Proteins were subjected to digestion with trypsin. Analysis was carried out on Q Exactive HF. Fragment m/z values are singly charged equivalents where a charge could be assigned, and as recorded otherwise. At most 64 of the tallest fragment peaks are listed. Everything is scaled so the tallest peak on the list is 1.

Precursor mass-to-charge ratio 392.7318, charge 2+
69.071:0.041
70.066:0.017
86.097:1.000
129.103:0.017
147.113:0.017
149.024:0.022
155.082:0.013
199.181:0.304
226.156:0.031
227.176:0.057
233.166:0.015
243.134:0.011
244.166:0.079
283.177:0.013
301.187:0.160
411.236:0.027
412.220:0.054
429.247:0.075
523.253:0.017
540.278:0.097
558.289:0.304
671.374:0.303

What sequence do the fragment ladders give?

Charge 2+ and m/z 392.7318 put the neutral mass of the precursor at 783.449 Da.

Beginning at water plus a proton (19.018), read the y ions from the C-terminus:
y1 147.113: +128.095 = K
y2 244.166: +97.053 = P
y3 301.187: +57.021 = G
y4 429.247: +128.060 = Q
y5 558.289: +129.042 = E
y6 671.374: +113.085 = L/I
End of the y ladder to MH+: 113.08 = L/I

The peptide in the match is ILEQGPK, at 783.449 Da by calculation. The steps do not tell L from I, so the letters chosen there are not shown by the ladders.

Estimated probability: 99%
Ions assigned:
| m/z | ion |
|---|---|
| 70.066 | imm(P) |
| 86.097 | imm(L/I) |
| 129.103 | y1-H2O |
| 147.113 | y1 |
| 155.082 | GP internal |
| 199.181 | a2 |
| 226.156 | y2-H2O |
| 227.176 | b2 |
| 243.134 | LE internal |
| 244.166 | y2 |
| 283.177 | y3-H2O |
| 301.187 | y3 |
| 411.236 | y4-H2O |
| 412.220 | y4-NH3 |
| 429.247 | y4 |
| 540.278 | y5-H2O |
| 558.289 | y5 |
| 671.374 | y6 |